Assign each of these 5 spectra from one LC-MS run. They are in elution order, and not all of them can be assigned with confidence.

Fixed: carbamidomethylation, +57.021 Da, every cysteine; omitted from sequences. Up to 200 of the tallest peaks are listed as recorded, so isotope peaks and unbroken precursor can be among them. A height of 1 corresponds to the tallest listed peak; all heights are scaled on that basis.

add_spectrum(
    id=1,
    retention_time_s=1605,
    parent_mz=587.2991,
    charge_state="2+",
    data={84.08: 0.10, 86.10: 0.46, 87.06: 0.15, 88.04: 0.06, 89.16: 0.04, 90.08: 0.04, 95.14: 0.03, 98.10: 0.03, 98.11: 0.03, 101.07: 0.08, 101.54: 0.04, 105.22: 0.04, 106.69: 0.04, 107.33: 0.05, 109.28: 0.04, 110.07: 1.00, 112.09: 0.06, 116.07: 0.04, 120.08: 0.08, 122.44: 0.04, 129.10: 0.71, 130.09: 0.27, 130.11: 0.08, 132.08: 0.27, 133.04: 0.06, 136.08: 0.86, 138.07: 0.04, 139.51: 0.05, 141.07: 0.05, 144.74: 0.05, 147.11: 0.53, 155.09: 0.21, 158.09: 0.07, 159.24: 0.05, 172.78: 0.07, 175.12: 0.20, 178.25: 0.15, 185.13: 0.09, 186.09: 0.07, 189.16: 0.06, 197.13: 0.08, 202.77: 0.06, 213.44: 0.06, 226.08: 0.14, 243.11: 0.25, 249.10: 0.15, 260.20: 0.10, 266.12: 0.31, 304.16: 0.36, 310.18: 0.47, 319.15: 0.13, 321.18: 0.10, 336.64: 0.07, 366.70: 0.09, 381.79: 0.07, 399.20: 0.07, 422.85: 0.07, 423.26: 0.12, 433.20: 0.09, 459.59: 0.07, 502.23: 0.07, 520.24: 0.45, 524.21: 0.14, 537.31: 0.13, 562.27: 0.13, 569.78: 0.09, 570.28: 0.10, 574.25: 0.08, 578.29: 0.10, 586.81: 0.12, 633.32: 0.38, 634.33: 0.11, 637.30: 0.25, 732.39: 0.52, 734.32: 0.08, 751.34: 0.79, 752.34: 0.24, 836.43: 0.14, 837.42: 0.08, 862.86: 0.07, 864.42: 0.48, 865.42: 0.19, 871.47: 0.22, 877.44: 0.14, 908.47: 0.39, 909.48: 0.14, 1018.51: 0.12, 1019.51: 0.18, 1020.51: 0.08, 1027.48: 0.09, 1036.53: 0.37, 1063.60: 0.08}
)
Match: no peptide assigned

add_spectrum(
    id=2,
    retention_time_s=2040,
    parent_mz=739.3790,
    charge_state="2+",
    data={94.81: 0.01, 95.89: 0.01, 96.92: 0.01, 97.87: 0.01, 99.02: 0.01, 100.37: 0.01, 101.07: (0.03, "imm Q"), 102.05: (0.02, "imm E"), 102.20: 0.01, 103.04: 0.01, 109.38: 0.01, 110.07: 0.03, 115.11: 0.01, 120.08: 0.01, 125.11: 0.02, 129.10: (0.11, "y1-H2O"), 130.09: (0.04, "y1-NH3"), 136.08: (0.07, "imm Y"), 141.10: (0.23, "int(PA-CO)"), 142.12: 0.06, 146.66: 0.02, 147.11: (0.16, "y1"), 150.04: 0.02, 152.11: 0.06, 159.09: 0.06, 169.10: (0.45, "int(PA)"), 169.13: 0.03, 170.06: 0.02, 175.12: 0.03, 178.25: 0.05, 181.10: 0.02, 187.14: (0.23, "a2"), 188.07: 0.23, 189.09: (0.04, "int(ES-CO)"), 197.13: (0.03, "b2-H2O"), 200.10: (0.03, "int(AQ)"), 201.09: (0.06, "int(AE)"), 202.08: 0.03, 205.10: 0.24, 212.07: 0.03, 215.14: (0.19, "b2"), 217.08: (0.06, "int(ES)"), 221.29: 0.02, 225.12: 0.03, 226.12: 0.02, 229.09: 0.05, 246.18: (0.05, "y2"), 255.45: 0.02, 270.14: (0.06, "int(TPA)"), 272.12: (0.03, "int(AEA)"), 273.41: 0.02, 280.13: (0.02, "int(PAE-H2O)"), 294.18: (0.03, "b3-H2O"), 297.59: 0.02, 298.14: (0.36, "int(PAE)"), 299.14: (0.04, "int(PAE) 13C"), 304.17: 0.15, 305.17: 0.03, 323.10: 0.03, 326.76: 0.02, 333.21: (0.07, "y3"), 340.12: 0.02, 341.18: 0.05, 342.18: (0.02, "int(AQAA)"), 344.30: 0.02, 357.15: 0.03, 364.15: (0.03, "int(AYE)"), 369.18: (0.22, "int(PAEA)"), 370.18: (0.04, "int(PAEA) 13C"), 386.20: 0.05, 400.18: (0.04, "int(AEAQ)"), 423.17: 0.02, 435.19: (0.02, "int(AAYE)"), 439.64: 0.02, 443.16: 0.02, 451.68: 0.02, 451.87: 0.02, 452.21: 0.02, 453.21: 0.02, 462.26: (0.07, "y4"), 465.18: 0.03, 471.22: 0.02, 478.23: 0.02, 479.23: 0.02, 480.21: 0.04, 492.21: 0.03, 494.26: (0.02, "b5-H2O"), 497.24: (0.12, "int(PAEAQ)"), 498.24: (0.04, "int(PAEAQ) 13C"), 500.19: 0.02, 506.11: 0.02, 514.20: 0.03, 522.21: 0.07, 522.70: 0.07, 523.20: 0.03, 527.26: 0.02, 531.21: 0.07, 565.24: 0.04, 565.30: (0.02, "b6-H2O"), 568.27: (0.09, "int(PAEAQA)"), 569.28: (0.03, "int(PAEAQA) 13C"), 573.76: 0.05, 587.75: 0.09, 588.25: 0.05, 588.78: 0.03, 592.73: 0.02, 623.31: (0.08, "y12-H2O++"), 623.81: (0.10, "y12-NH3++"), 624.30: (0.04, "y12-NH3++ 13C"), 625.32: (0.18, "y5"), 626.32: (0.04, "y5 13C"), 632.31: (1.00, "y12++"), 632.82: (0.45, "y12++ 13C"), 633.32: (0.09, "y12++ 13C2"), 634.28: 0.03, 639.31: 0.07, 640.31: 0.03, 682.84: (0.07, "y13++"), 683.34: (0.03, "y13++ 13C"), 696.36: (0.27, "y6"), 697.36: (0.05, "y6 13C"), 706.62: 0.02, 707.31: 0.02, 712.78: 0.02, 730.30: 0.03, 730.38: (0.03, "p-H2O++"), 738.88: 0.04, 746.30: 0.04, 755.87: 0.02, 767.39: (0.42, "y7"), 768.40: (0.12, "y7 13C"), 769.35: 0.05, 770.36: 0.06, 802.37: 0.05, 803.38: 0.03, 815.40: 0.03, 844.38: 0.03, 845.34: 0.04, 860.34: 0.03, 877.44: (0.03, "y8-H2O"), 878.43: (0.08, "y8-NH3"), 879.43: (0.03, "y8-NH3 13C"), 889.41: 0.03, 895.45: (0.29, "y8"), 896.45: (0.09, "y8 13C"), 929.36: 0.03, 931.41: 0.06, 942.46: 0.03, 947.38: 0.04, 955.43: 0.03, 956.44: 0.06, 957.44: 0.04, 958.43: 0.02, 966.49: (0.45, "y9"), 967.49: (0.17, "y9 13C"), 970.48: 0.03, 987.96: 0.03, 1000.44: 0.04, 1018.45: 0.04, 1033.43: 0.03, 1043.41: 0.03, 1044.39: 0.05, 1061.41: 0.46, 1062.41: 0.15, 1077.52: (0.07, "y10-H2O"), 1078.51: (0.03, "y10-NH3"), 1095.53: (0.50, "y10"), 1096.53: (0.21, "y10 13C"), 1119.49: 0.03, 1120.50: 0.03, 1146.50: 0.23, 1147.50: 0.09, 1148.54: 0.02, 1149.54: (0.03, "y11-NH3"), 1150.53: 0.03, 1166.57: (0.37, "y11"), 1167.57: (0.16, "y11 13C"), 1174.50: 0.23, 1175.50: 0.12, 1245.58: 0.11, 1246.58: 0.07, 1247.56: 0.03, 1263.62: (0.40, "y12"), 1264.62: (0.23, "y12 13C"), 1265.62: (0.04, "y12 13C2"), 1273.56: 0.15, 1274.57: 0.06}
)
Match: LTPAEAQAAYESVK, probability 99%
Matched intensity: 62% | Bond coverage: 13 of 13 | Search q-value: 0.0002

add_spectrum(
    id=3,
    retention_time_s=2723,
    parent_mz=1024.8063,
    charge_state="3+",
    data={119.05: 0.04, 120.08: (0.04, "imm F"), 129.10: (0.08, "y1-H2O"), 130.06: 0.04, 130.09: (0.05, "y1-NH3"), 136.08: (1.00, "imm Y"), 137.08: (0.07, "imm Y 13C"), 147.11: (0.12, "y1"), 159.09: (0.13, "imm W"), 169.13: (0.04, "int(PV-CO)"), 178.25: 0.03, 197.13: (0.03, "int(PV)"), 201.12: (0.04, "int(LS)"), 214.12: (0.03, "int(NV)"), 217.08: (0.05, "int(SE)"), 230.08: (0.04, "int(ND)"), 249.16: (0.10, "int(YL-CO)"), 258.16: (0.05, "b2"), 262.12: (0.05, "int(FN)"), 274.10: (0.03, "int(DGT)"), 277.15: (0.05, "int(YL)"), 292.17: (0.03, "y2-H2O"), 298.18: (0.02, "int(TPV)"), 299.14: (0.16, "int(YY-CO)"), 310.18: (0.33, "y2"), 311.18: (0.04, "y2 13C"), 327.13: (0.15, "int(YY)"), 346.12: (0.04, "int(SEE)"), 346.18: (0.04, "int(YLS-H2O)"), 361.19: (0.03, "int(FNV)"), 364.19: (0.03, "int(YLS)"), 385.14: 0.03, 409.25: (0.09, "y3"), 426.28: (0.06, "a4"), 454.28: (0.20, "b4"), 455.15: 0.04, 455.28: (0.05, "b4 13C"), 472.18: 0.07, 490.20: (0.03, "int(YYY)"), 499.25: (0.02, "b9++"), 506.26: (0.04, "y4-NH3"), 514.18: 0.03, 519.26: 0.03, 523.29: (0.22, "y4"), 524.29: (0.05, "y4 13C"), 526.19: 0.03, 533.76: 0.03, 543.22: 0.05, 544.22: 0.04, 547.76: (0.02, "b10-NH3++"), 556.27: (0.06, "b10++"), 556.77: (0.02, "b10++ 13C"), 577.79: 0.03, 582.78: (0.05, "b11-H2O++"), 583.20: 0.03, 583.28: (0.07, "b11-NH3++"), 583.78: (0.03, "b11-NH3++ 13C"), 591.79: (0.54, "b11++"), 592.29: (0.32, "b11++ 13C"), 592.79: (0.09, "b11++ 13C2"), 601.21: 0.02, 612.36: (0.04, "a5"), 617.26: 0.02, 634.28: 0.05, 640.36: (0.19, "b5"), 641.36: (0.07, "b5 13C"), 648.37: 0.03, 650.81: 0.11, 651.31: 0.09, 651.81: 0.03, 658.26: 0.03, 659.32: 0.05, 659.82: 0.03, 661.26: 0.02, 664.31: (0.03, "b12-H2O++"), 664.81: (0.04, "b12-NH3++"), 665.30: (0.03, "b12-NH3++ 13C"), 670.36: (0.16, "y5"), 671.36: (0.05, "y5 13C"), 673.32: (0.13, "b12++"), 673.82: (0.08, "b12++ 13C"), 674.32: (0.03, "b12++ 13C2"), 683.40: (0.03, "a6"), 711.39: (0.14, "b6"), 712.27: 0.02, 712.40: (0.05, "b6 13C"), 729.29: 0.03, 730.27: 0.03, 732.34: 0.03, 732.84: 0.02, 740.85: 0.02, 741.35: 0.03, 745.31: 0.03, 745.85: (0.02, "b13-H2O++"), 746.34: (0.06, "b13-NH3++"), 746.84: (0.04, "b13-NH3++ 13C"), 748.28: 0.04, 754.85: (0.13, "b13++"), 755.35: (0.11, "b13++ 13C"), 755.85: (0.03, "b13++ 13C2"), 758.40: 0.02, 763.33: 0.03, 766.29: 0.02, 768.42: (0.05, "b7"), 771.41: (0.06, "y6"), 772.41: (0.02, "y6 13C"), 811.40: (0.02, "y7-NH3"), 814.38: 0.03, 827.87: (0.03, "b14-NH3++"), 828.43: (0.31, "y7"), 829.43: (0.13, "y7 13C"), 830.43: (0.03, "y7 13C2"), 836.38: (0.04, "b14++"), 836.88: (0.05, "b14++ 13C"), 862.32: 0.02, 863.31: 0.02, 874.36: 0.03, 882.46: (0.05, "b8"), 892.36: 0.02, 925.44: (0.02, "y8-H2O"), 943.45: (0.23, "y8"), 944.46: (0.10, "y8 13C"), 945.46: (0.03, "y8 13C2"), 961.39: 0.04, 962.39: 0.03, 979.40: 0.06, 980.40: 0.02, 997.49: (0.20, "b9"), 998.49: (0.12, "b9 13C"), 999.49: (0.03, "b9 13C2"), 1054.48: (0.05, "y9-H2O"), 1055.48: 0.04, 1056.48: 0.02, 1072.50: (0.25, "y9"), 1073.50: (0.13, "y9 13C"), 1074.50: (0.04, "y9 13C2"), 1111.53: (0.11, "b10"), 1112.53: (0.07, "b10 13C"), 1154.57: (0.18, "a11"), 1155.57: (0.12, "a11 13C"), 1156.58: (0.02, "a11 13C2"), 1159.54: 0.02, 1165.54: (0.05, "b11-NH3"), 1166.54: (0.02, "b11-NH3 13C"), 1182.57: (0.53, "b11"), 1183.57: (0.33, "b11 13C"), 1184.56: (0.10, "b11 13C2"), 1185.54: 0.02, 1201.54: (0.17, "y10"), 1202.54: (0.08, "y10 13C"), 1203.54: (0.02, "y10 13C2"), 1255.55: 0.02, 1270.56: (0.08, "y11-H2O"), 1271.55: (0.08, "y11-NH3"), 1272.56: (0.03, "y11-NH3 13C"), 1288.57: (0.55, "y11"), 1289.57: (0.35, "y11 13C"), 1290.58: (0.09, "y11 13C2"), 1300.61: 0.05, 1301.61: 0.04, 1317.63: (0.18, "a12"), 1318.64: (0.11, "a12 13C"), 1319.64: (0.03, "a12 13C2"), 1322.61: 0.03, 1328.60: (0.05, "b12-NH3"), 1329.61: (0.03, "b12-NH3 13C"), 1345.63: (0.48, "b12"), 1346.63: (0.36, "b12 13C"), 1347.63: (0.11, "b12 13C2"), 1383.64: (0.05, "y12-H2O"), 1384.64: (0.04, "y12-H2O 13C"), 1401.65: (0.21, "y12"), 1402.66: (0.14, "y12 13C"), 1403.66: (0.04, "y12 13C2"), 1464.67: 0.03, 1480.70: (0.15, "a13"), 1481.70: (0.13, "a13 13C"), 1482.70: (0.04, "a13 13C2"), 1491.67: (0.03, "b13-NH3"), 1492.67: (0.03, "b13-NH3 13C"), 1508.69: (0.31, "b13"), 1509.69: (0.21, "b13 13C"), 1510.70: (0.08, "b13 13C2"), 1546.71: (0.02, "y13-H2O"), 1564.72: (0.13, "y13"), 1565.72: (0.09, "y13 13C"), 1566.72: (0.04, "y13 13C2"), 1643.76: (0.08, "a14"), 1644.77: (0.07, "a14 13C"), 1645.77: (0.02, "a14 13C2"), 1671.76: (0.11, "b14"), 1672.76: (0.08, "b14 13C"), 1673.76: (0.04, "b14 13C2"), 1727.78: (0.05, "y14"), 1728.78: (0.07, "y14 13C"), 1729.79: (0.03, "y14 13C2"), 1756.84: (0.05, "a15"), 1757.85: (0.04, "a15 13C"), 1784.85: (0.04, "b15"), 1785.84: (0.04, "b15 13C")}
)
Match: RTPVWAGNDNAYYYLSEEDGTFNVYK, probability 99%
Matched intensity: 89% | Bond coverage: 23 of 25 | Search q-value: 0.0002

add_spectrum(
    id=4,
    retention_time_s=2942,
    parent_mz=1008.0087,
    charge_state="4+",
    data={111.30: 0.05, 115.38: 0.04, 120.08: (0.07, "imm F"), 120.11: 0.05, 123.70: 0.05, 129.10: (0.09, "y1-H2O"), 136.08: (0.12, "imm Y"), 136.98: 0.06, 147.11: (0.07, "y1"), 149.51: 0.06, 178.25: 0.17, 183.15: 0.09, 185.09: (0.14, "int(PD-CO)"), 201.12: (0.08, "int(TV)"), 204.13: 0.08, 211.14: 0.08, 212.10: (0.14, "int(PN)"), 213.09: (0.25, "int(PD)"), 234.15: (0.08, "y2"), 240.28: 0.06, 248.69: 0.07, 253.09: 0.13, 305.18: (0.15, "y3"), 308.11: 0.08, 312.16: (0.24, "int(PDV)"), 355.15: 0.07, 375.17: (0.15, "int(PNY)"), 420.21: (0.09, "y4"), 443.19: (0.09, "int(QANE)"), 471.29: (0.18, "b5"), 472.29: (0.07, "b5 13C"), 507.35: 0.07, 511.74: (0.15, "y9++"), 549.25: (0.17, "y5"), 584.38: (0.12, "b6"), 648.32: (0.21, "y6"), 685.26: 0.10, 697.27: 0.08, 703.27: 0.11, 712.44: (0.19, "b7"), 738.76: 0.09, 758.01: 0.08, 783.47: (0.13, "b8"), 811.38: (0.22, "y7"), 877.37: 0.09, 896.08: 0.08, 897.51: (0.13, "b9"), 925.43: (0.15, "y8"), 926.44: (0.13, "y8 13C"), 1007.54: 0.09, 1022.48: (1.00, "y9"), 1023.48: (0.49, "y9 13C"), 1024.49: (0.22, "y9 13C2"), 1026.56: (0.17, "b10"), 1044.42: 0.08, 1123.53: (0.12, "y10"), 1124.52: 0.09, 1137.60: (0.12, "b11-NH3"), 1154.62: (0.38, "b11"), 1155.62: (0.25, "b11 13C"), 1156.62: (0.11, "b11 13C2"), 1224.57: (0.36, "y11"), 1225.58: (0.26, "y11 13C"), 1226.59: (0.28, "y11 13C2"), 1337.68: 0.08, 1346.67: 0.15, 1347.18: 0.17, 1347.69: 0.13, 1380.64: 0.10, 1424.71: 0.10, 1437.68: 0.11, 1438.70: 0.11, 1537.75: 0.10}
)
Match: KTVAALQANEQPDVIVGLFHSGWDGGITTPNYVEDASK as its M+1 isotope, probability 99%
Matched intensity: 70% | Bond coverage: 18 of 37 | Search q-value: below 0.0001

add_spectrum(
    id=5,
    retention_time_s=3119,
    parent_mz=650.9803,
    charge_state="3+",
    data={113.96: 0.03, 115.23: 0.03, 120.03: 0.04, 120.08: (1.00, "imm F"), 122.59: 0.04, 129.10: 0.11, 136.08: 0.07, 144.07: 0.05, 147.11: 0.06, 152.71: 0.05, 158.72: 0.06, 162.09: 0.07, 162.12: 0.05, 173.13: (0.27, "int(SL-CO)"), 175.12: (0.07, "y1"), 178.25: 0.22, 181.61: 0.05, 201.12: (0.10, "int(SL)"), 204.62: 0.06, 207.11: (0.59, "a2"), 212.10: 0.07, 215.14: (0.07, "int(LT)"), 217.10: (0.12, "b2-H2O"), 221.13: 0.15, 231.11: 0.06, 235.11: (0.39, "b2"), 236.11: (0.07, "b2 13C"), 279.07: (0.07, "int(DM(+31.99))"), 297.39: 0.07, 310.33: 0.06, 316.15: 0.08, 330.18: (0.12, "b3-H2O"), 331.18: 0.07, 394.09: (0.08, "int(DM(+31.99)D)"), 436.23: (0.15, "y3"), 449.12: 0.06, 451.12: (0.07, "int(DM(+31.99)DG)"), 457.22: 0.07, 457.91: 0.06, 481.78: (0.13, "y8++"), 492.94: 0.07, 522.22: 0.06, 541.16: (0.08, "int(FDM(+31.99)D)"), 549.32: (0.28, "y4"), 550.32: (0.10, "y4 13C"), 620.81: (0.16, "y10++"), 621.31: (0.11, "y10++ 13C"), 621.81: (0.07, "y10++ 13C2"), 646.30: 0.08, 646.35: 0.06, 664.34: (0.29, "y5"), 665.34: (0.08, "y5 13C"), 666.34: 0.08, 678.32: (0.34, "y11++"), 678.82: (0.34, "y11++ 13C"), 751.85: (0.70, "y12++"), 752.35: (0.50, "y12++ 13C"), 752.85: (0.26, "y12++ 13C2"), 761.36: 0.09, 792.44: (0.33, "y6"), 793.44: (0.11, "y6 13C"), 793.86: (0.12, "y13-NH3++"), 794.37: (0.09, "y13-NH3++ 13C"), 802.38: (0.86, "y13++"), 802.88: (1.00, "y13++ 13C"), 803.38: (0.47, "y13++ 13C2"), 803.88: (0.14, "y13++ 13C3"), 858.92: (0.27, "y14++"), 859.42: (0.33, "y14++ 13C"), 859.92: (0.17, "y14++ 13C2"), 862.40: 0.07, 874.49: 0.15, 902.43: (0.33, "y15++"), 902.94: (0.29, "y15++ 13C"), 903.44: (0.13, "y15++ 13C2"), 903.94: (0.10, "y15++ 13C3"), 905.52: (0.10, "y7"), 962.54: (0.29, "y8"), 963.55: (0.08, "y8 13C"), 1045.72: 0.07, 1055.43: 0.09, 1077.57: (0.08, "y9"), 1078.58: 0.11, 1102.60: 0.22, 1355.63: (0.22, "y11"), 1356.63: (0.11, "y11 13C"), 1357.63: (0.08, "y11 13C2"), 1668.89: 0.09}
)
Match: FSLTFDM(+31.99)DGLKDLFNR, probability 90%
Matched intensity: 81% | Bond coverage: 14 of 15 | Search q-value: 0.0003

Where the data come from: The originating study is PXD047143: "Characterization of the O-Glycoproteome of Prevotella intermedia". The sample under study is from Prevotella intermedia ATCC 25611 = DSM 20706. The sample: strain: ATCC 25611. Cleavage enzyme: trypsin. Note that the instrument was Orbitrap Fusion Lumos.